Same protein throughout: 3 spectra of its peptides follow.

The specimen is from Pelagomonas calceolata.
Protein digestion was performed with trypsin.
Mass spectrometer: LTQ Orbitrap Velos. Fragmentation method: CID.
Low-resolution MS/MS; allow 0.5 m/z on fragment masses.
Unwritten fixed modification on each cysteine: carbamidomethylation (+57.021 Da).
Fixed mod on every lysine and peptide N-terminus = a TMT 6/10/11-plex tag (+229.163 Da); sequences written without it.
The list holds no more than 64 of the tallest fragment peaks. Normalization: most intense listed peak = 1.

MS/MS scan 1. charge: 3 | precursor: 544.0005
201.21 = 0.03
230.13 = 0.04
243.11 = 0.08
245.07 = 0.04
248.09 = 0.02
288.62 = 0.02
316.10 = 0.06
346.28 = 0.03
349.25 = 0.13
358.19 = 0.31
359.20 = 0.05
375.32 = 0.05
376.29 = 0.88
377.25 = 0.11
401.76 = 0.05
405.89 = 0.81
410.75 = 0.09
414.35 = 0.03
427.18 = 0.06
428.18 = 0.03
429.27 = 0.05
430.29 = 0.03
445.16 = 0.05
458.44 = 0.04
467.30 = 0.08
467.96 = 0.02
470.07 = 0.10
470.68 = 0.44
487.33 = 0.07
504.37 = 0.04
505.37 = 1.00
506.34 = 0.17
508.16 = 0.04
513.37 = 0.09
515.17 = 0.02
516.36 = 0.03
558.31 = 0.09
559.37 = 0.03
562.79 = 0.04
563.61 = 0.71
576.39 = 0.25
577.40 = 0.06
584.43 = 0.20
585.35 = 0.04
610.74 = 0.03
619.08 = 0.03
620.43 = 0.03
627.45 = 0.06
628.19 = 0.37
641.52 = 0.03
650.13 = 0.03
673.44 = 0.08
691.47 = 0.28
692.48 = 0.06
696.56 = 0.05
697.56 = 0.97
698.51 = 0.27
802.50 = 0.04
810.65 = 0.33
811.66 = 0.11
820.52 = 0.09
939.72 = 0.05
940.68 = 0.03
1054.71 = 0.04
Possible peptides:
* LAVAIIEDAEK: 0.99
Fragment ions: 376.29 -> y1 | 505.37 -> y2 | 576.39 -> y3 | 691.47 -> y4 | 346.28 -> y4(2+) | 820.52 -> y5 | 410.75 -> y5(2+) | 467.30 -> y6(2+) | 414.35 -> b2 | 513.37 -> b3 | 584.43 -> b4 | 697.56 -> b5 | 349.25 -> b5(2+) | 810.65 -> b6 | 405.89 -> b6(2+) | 939.72 -> b7 | 470.68 -> b7(2+) | 1054.71 -> b8 | 563.61 -> b9(2+) | 628.19 -> b10(2+) | 487.33 -> y2-18 | 558.31 -> y3-18 | 673.44 -> y4-18 | 802.50 -> y5-18 | 377.25 -> y1 iso1 | 506.34 -> y2 iso1 | 577.40 -> y3 iso1 | 585.35 -> b4 iso1 | 692.48 -> y4 iso1 | 698.51 -> b5 iso1 | 811.66 -> b6 iso1 | 940.68 -> b7 iso1

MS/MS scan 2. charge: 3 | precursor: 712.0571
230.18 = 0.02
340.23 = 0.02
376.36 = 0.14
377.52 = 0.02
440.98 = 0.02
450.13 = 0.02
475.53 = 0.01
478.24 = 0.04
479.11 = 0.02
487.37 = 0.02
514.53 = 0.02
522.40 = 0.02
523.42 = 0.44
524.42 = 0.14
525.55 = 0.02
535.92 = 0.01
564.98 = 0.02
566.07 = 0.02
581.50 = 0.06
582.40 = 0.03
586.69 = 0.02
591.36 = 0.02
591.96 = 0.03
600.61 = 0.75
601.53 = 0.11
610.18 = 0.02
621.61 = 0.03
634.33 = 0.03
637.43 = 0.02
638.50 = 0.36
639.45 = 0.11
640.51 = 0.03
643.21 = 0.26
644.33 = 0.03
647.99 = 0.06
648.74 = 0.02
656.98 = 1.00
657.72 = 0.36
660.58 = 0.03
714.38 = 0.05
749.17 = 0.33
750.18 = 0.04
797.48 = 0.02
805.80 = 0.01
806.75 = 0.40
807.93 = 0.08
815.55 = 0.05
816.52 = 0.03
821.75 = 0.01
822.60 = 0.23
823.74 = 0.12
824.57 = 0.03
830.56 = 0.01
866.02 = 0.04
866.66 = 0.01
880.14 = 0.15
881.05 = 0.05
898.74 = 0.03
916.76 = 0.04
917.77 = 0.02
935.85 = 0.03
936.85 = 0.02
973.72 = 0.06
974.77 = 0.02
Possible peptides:
* FHEATTGPEIIADFK: 0.99
Fragment ions: 376.36 -> y1 | 523.42 -> y2 | 638.50 -> y3 | 822.60 -> y5 | 581.50 -> y8(2+) | 610.18 -> y9(2+) | 660.58 -> y10(2+) | 714.38 -> b4 | 815.55 -> b5 | 973.72 -> b7 | 600.61 -> b9(2+) | 656.98 -> b10(2+) | 749.17 -> b12(2+) | 806.75 -> b13(2+) | 880.14 -> b14(2+) | 377.52 -> y1 iso1 | 524.42 -> y2 iso1 | 639.45 -> y3 iso1 | 816.52 -> b5 iso1 | 823.74 -> y5 iso1 | 974.77 -> b7 iso1

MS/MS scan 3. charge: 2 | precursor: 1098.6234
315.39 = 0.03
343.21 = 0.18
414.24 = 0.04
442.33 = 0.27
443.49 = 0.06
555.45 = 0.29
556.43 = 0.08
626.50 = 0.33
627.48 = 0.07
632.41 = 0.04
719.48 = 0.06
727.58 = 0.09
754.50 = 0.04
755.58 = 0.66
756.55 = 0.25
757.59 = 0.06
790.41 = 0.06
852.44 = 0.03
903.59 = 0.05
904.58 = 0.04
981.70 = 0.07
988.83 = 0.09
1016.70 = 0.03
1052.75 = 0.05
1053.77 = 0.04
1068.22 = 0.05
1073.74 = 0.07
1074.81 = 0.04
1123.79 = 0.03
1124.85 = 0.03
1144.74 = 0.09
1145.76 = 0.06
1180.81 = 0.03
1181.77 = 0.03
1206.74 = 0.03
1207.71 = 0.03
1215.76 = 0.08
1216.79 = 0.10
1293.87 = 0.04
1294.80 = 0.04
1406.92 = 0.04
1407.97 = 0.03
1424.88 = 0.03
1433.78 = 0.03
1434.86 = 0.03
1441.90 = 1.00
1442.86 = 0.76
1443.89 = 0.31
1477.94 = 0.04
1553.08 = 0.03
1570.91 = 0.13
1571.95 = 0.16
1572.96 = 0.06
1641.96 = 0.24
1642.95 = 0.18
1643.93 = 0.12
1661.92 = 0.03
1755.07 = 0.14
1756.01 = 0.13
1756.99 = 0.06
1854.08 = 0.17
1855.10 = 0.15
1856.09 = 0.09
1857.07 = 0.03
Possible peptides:
* IVLAEPEAAGLLASGVATER: 0.99
Fragment ions: 632.41 -> y6 | 719.48 -> y7 | 790.41 -> y8 | 903.59 -> y9 | 1016.70 -> y10 | 1073.74 -> y11 | 1144.74 -> y12 | 1215.76 -> y13 | 1441.90 -> y15 | 1570.91 -> y16 | 1641.96 -> y17 | 1755.07 -> y18 | 1854.08 -> y19 | 343.21 -> b1 | 442.33 -> b2 | 555.45 -> b3 | 626.50 -> b4 | 755.58 -> b5 | 981.70 -> b7 | 1052.75 -> b8 | 1123.79 -> b9 | 1180.81 -> b10 | 1293.87 -> b11 | 1406.92 -> b12 | 1477.94 -> b13 | 1424.88 -> y15-17 | 315.39 -> a1 | 727.58 -> a5 | 443.49 -> b2 iso1 | 556.43 -> b3 iso1 | 627.48 -> b4 iso1 | 756.55 -> b5 iso1 | 1053.77 -> b8 iso1 | 1074.81 -> y11 iso1 | 1145.76 -> y12 iso1 | 1294.80 -> b11 iso1 | 1407.97 -> b12 iso1 | 1442.86 -> y15 iso1 | 1642.95 -> y17 iso1 | 1756.01 -> y18 iso1 | 1855.10 -> y19 iso1

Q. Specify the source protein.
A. Tryptophan synthase beta chain-like PALP domain-containing protein (PECAL_2P12200, A0A8J2WTY2).

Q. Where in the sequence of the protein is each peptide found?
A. LAVAIIEDAEK (119-129), FHEATTGPEIIADFK (224-238), IVLAEPEAAGLLASGVATER (273-292).

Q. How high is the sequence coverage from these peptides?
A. 11% of the protein: 46 of 431 residues.